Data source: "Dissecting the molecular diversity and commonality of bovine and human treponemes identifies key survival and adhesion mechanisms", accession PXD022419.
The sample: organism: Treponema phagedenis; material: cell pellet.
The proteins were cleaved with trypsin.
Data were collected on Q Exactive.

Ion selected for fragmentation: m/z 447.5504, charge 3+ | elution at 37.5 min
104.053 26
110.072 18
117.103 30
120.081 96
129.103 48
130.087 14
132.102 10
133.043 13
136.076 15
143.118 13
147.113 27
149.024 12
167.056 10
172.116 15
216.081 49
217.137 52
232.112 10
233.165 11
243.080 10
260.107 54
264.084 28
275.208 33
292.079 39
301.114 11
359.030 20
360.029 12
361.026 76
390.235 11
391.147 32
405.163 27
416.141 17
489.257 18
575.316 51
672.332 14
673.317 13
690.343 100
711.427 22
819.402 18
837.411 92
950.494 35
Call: VC[Carbamidomethyl]MLFN[Deamidated]GQDKK (almost certain)
Molecular formula: C57H93N15O18S2
Mass error: +2.2 ppm
Share of listed intensity explained: 67%
Backbone bonds with an ion: 8 of 10
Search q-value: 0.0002
Neutral mass: 1339.629 Da
Peak labels:
y6+	690.343
imm F	120.081
y7+	837.411
b2+	260.107
y5+	575.316
y1-H2O+	129.103
internal C[Carbamidomethyl]M	292.079
y8+	950.494
y2+	275.208
b3+	391.147
internal C[Carbamidomethyl]M-CO	264.084
internal C[Carbamidomethyl]ML	405.163
y1+	147.113
imm M	104.053
y7-H2O+	819.402
internal N[Deamidated]GQD	416.141
y1-NH3+	130.087
y6-H2O+	672.332
imm C(cam)	133.043
y6-NH3+	673.317
internal N[Deamidated]GQ	301.114
y3+	390.235
a2+	232.112